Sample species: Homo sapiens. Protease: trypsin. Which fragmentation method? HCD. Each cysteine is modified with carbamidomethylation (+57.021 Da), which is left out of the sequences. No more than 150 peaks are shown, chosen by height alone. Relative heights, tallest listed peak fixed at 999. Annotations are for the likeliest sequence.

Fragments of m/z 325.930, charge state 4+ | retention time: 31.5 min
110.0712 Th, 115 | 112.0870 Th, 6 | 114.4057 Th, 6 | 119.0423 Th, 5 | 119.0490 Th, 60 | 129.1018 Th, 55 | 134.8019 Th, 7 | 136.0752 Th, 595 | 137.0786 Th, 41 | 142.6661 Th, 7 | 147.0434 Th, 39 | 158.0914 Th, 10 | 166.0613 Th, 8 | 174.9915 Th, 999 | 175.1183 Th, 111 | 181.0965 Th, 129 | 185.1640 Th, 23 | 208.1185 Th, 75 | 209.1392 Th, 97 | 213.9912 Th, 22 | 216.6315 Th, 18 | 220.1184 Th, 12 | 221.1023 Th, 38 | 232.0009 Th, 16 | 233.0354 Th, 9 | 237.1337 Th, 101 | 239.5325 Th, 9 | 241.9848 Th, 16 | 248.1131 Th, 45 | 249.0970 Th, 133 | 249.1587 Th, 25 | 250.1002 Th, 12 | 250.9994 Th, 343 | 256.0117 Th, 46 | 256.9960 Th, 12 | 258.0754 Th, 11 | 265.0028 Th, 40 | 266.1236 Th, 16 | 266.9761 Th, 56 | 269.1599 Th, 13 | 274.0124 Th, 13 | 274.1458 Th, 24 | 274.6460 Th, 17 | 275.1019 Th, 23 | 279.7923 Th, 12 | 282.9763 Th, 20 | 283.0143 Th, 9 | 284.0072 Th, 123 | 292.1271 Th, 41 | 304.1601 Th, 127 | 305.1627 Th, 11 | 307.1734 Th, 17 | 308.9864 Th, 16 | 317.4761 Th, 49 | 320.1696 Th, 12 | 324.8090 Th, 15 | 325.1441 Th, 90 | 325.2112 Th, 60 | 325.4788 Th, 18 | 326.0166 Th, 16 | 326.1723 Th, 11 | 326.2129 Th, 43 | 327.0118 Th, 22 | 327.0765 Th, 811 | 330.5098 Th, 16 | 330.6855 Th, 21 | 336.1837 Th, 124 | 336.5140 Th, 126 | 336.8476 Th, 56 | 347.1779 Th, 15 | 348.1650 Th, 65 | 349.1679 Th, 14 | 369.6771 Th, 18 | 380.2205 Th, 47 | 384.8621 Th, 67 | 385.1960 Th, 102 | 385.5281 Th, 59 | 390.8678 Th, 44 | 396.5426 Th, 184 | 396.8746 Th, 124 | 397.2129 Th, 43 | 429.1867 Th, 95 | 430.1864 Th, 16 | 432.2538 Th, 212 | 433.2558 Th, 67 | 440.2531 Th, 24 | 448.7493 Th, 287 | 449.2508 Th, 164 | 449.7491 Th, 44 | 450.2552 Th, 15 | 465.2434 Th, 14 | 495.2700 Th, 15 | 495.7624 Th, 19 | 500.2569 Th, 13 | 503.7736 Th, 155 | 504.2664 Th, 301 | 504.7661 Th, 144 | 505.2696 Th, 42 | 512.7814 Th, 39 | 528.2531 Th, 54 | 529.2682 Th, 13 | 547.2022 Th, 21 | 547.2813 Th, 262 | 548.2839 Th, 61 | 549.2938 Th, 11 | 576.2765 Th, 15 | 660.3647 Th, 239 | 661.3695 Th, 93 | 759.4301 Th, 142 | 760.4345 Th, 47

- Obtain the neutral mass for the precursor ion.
  Result 1299.691 Da; calc: (m/z − 1.00728) × 4.

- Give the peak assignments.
  * 136.0752 = imm. Y
* 504.2664 = y8-17^2+
* 448.7493 = y7^2+
* 547.2813 = y4
* 660.3647 = y5
* 432.2538 = y3
* 396.5426 = y9^3+
* 449.2508 = y7^2+ isotope
* 503.7736 = y8-18^2+
* 504.7661 = y8-17^2+ isotope
* 759.4301 = y6
* 304.1601 = y2
* 396.8746 = y9^3+ isotope
* 110.0712 = imm. H
* 175.1183 = y1
* 237.1337 = internal HV
* 209.1392 = internal HV-28
* 429.1867 = internal YQH
* 661.3695 = y5 isotope
* 208.1185 = y3-17^2+
* 433.2558 = y3 isotope
* 548.2839 = y4 isotope
* 528.2531 = internal YQHV
* 760.4345 = y6 isotope
* 380.2205 = y6^2+
* 449.7491 = y7^2+ 2nd isotope
* 397.2129 = y9^3+ 2nd isotope
* 505.2696 = y8-17^2+ 2nd isotope
* 137.0786 = imm. Y isotope
* 292.1271 = internal YQ
* 512.7814 = y8^2+
* 249.1587 = a2
* 274.1458 = y4^2+
* 330.6855 = y5^2+
* 216.6315 = y3^2+
* 274.6460 = y4^2+ isotope
* 430.1864 = internal YQH isotope
* 266.1236 = internal QH
* 450.2552 = y7^2+ 3rd isotope
* 465.2434 = internal HVIN(deam)
* 529.2682 = y4-18
* 305.1627 = y2 isotope
* 158.0914 = y1-17
* 112.0870 = imm. R-17

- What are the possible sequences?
  IYQHVIN(deam)KER [firm]